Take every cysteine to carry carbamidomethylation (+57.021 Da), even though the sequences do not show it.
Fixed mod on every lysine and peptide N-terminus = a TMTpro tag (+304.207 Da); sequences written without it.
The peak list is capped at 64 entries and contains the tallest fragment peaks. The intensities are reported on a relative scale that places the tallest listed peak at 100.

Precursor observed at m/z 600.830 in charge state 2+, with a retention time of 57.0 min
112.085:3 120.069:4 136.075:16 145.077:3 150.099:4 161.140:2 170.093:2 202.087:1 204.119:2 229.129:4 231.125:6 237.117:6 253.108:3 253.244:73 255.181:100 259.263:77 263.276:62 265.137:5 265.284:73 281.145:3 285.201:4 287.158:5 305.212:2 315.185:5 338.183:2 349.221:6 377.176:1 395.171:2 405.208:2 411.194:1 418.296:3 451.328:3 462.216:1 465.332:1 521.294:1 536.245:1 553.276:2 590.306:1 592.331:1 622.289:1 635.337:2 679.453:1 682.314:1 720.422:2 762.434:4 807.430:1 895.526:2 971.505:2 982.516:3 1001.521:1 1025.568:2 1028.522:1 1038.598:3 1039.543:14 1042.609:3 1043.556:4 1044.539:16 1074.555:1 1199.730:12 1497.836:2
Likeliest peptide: LTENTYR
Estimated probability: 0.90
Chemical formula: C46[13C]7H86N12[15N]2O17
Theoretical neutral mass: 1199.6471 Da
Intensity explained: 5%
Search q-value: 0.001
Annotation: y2 = 338.183; y4 = 553.276; y5 = 682.314; b1 = 418.296; b4 = 762.434; y4-NH3 = 536.245; Imm-Y = 136.075

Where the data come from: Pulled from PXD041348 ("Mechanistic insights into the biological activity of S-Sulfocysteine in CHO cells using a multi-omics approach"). This one is from Cricetulus griseus. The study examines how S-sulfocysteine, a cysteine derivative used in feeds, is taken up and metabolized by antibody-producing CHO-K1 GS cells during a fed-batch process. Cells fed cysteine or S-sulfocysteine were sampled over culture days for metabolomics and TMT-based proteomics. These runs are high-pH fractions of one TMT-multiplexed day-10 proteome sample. Conditions of this sample: run type: fraction series; strain: CHO-K1 GS; material: cells; extract: tryptic peptides, high pH reversed-phase fraction; fraction: fraction 2. Protease for the digest: trypsin. Instrument for these spectra: timsTOF Pro.